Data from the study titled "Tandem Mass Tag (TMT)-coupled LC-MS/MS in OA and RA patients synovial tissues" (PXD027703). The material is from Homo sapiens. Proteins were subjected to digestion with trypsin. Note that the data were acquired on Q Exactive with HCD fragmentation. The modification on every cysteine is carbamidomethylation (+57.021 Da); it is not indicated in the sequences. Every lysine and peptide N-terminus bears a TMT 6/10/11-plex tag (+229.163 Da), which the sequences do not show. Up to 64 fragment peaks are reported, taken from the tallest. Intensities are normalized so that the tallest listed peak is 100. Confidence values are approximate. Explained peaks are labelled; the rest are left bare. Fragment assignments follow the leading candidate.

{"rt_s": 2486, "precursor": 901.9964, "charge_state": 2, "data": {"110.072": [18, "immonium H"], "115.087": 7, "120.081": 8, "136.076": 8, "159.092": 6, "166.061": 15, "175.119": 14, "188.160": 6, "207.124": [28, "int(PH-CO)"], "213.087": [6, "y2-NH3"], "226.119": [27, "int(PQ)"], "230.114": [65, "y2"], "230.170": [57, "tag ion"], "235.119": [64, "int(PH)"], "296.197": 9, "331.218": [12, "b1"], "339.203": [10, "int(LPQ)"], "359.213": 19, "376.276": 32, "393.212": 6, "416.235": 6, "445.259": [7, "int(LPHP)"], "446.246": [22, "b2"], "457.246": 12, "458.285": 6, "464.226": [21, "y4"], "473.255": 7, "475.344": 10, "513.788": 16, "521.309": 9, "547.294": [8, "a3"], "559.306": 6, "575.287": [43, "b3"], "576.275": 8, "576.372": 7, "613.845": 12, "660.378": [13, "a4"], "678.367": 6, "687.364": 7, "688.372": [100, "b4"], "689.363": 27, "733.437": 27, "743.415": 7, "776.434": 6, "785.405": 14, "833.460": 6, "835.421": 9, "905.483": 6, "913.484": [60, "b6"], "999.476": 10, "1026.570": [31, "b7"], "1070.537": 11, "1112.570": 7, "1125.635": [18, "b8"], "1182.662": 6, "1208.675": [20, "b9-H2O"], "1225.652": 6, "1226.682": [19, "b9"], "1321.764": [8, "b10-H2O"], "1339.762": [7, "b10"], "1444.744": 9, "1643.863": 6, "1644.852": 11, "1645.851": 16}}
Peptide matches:
1) TDELPQLVTLPHPN (99%)
PTMs: only the fixed ones
Chemical formula: C78[13C]4H132N19[15N]O25
Monoisotopic mass: 1801.9777 Da
Explained intensity: 61%
Cleavages seen: 10 of 13
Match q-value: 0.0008
Organism: Homo sapiens
Termini: one end was not made by the enzyme